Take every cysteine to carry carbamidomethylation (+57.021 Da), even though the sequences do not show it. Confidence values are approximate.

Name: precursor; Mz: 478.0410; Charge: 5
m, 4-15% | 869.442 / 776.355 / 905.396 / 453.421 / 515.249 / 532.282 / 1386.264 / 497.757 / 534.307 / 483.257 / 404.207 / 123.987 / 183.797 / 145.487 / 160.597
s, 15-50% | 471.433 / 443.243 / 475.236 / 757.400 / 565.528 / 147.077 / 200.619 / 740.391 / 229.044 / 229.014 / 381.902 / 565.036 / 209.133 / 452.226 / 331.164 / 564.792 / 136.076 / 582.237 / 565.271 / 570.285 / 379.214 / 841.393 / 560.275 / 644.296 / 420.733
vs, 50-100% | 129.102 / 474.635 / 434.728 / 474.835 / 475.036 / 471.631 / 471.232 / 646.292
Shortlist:
1. KERITEQPLKEEEDEDRKN (0.99)
Modifications: none
Monoisotopic mass: 2385.1772 Da
Error: -3.6 ppm
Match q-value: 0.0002
Residues the ladder does not order: K1-E6, P8-L9, R17-N19
Peak labels: 474.64: p-NH3 5+, 434.73: b7-NH3 2+, 474.84: p-NH3 5+ isotope, 475.04: p-NH3 5+ 2nd isotope, 646.29: y10 2+, 443.24: b7 2+, 475.24: p-NH3 5+ 3rd isotope, 200.62: y3-NH3 2+, 740.39: b6-NH3, 209.13: y3 2+, 331.16: y5 2+, 582.24: y9 2+, 379.21: b6 2+, 644.30: y5-NH3, 776.36: y6, 905.40: y7, 515.25: y4-NH3, 532.28: y4, 483.26: b8-NH3 2+

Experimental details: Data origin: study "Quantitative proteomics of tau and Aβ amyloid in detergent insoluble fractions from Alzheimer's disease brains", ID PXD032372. The biological material was derived from Homo sapiens. The sample: material: frontal cortex; clinical group: Alzheimer's disease. The peptides come from proteins digested with Lys-N. Spectra were acquired by HCD fragmentation; the instrument was Orbitrap Eclipse.